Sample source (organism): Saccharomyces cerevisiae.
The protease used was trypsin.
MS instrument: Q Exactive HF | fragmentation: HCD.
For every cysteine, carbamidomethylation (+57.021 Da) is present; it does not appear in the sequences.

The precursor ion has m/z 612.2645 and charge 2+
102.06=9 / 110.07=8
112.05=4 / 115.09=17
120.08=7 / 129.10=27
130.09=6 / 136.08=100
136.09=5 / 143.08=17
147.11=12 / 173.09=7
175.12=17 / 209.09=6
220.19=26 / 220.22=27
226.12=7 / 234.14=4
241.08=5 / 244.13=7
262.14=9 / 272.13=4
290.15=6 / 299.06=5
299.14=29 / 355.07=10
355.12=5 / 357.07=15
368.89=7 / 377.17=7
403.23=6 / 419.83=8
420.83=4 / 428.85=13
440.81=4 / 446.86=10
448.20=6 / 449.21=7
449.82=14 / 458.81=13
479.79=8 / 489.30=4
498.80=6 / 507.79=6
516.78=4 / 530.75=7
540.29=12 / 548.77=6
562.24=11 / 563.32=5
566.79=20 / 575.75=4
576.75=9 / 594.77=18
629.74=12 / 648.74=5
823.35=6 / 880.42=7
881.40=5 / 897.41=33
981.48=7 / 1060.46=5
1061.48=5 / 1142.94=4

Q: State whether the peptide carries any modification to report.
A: No, nothing to report.

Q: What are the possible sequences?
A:
1. AAEENFNADDK (confidence 0.99)

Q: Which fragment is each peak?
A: {"imm. E": 102.06, "a2": 115.09, "imm. F": 120.08, "y1-H2O": 129.10, "y1-NH3": 130.09, "b2": 143.08, "y1": 147.11, "a3": 244.13, "y2": 262.14, "b3": 272.13, "y3": 377.17, "y4": 448.20, "y5": 562.24, "y10++": 576.75, "y7": 823.35}

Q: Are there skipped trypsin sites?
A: Count: 0.

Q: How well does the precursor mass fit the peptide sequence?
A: Calculation gives m/z 612.2624, hence an error of +3.5 ppm.

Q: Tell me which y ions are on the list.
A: y1, y2, y3, y4, y5, y7 and y10.

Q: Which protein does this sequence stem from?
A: ATP-dependent 6-phosphofructokinase subunit beta (PFK2, P16862), residues 891 to 901.